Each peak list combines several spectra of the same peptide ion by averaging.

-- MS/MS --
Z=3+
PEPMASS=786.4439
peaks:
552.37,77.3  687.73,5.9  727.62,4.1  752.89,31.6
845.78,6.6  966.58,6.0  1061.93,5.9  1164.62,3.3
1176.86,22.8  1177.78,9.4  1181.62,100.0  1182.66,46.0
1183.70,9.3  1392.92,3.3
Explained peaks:
| m/z | ion |
|---|---|
| 552.37 | y2 |
| 966.58 | y6 |
| 1176.86 | y8 |
| 727.62 | y10^2 |
| 1181.62 | b9 |
| 752.89 | b12^2 |
| 1164.62 | b9-NH3 |
| 1177.78 | y8 isotope |
| 1182.66 | b9 isotope |
Ranking:
1) [iTRAQ8plex]-SGGLGDLNYPLISDVTK[iTRAQ8plex] [fairly high, 85%]
2) [iTRAQ8plex]-SGGLGDLNYPLVSDITK[iTRAQ8plex] [very low, 5%]
Mods: an iTRAQ 8-plex tag on the N-terminus and an iTRAQ 8-plex tag on K17
Explained intensity: 91%
Order not fixed by the main ion series: S1-L7, N8-Y9, P10-L11, S13-V15, T16-K17

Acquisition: Taxon: Arabidopsis thaliana. Fragmentation: CID. Fragment m/z values are accurate only to about 0.5.